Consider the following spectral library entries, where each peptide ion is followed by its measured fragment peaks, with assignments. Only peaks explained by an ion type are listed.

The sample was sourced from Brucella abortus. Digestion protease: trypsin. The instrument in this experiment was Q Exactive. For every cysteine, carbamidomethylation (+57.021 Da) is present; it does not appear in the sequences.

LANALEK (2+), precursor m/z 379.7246
129.103 68 y1-H2O
130.087 31 y1-NH3
147.113 53 y1
157.134 74 a2
185.129 38 b2
257.125 37 internal-ANA
258.145 31 y2-H2O
276.156 30 y2
299.172 29 b3
389.238 27 y3
460.275 8 y4
557.296 10 y5-NH3
574.321 82 y5
628.332 8 y6-NH3
645.359 100 y6
ID confidence: 99%